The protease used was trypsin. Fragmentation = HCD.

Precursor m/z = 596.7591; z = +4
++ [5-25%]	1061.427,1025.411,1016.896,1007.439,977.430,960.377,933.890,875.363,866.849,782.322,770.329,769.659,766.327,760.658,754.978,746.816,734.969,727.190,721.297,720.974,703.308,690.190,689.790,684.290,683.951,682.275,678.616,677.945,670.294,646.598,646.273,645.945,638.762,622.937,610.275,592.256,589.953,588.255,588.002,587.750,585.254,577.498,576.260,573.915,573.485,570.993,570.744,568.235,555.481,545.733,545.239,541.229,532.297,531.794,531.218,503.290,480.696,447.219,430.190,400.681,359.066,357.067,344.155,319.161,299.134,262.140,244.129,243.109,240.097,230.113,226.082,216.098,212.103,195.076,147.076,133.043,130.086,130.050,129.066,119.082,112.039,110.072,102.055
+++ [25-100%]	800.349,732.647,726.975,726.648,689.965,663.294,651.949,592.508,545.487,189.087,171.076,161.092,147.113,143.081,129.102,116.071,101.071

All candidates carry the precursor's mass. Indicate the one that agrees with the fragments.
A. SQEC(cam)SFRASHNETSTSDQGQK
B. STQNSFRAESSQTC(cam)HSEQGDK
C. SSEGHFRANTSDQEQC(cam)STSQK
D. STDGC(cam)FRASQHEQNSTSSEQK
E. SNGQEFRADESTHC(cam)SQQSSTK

B
The number of matched b and y ions is 4 for A, 25 for B, 2 for C, 4 for D and 4 for E.

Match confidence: 99%
Peak assignments: 101.071 Q immonium, 102.055 E immonium, 110.072 H immonium, 129.102 y1-H2O, 130.086 y1-NH3, 133.043 C(cam) immonium, 147.113 y1, 161.092 a2, 171.076 b2-H2O, 189.087 b2, 212.103 TQ-H2O internal, 216.098 SQ internal, 230.113 TQ internal, 243.109 QN internal, 244.129 y2-H2O, 262.140 y2, 299.134 b3-H2O, 319.161 y3, 344.155 TQN internal, 400.681 y7²⁺, 430.190 y4-NH3, 447.219 y4, 480.696 y8²⁺, 531.218 y9²⁺, 573.915 y15³⁺, 576.260 y5, 592.256 precursor-H2O⁴⁺, 592.508 precursor-NH3⁴⁺, 622.937 y16³⁺, 638.762 y11²⁺, 646.273 y6-NH3, 646.598 b17³⁺, 651.949 y17³⁺, 663.294 y6, 682.275 y12²⁺, 689.965 y18³⁺, 732.647 y19³⁺, 766.327 y20³⁺, 782.322 y14²⁺, 800.349 y7, 933.890 y16²⁺, 960.377 y8, 977.430 y17²⁺, 1061.427 y9